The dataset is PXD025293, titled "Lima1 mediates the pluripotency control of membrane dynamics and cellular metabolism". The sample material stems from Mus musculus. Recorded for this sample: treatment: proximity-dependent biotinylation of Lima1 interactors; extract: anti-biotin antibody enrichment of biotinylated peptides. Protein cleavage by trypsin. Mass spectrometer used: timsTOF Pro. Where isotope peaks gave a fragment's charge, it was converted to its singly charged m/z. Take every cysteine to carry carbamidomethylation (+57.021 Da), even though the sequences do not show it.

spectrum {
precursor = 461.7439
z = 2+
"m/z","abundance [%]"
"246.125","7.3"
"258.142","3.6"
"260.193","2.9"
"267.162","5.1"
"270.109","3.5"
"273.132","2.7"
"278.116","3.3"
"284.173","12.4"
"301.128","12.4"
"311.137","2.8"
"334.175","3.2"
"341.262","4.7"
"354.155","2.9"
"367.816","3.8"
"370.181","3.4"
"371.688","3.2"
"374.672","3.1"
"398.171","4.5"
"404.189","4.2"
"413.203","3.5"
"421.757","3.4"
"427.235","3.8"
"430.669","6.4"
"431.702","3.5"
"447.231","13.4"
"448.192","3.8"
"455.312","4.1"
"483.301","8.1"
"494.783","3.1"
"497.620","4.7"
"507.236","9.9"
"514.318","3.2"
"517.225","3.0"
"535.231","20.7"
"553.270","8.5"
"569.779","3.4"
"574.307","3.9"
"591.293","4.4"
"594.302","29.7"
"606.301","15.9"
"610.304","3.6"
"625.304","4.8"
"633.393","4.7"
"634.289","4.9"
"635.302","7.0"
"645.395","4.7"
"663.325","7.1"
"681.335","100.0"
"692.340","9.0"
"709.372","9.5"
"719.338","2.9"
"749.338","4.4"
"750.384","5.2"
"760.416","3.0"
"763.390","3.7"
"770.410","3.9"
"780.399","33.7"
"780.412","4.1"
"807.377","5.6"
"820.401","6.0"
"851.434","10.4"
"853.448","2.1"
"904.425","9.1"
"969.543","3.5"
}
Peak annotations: 284.173 -> y(2) | 447.231 -> y(3) | 594.302 -> y(4) | 681.335 -> y(5) | 780.399 -> y(6) | 851.434 -> y(7) | 663.325 -> y(5)-H2O | 763.390 -> y(6)-NH3 | 258.142 -> AVS internal | 273.132 -> YH-CO internal | 301.128 -> YH internal | 311.137 -> FY internal | 334.175 -> VSF internal | 398.171 -> SFY internal | 535.231 -> SFYH internal
Sequence: AAVSFYHK (confident, 99%)
Modified residues: none; Monoisotopic mass: 921.4709 Da; Species: Mus musculus; Measured neutral mass: 921.473 Da